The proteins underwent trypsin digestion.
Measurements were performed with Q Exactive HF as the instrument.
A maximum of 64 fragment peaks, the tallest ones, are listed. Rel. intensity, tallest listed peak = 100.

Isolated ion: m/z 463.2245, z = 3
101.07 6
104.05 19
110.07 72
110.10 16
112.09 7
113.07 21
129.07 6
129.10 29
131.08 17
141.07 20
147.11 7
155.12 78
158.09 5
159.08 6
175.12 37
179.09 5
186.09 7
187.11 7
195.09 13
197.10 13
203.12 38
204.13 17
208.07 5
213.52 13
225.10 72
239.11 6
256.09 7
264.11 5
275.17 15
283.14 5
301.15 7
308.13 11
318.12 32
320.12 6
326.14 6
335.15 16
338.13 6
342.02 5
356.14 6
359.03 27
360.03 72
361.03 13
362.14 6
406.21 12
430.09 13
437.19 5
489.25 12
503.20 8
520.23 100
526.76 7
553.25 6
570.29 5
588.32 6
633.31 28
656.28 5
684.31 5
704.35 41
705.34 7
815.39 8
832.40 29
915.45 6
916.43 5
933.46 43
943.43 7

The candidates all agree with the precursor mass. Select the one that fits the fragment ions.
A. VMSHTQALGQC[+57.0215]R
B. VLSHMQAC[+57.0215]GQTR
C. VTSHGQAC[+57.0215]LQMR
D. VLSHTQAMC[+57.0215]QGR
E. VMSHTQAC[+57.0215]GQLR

Candidate A: VMSHTQALGQC[+57.0215]R.

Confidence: confident, 99%
Annotated peaks:
175.12,y1
335.15,y2
520.23,y4
633.31,y5
704.35,y6
832.40,y7
933.46,y8
684.31,b6
158.09,y1-NH3
318.12,y2-NH3
503.20,y4-NH3
815.39,y7-NH3
915.45,y8-H2O
916.43,y8-NH3
526.76,y9-H2O++
437.19,b4-H2O
203.12,a2
186.09,internal GQ
197.10,internal SH-CO
225.10,internal SH
239.11,internal HT
283.14,internal TQA-H2O
301.15,internal TQA
308.13,internal SHT-H2O
326.14,internal SHT
338.13,internal MSH-H2O
356.14,internal MSH
101.07,imm(Q)
104.05,imm(M)
110.07,imm(H)
112.09,imm(R-NH3)